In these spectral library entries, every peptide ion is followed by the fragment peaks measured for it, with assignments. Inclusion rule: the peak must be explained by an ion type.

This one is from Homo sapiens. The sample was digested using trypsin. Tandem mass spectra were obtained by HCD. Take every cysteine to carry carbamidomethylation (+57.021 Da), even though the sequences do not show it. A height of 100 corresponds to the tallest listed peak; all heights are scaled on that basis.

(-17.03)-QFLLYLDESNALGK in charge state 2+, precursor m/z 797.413
[946.4862,100] "y9"
[372.1925,96] "b3"
[1109.5515,73] "y10"
[485.2760,66] "b4"
[833.3999,65] "y8"
[136.0760,56] "immonium Y"
[120.0813,52] "immonium F"
[129.1028,31] "y1-H2O"
[204.1340,30] "y2"
[147.1133,26] "y1"
[718.3702,22] "y7"
[457.2805,21] "a4"
[249.1596,19] "internal LY-CO"
[344.1958,18] "a3"
[317.2180,17] "y3"
[130.0863,16] "y1-NH3"
[648.3400,16] "b5"
[589.3284,14] "y6"
[229.1190,13] "internal LD"
[199.1804,13] "internal LL-CO"
[277.1544,8] "internal LY"
[227.1750,7] "internal LL"
[242.1497,7] "internal ALG"
[355.1616,6] "b3-NH3"
[390.2389,6] "internal LLY"
[299.1739,5] "internal NAL"
[201.1235,5] "internal LD-CO"
ID confidence: firm

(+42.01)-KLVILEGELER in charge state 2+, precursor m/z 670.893
[1057.5885,100] "y9"
[958.5199,95] "y8"
[845.4357,77] "y7"
[1170.6720,41] "y10"
[171.1129,40] "b1"
[732.3524,38] "y6"
[603.3093,32] "y5"
[383.2650,31] "b3"
[662.3792,18] "prec-NH3^2"
[175.1190,18] "y1"
[143.1179,17] "a1"
[284.1967,16] "b2"
[365.2543,15] "b3-H2O"
[256.2020,11] "a2"
[267.1700,11] "b2-NH3"
[417.2447,10] "y3"
[266.1862,8] "b2-H2O"
[496.3480,7] "b4"
[355.2704,7] "a3"
[213.1598,7] "internal LV"
[468.3544,7] "a4"
[185.1648,6] "internal LV-CO"
[366.2380,5] "b3-NH3"
[326.2434,4] "internal LVI"
[478.3376,3] "b4-H2O"
[400.2182,3] "y3-NH3"
[287.1342,3] "y2-NH3"
[479.3209,3] "b4-NH3"
[714.3376,3] "y6-H2O"
[304.1608,3] "y2"
[661.8872,2] "prec-H2O^2"
[429.1972,2] "internal LEGE"
[715.3289,2] "y6-NH3"
[609.4310,2] "b5"
[546.2863,2] "y4"
[828.4081,2] "y7-NH3"
[586.2825,2] "y5-NH3"
ID confidence: firm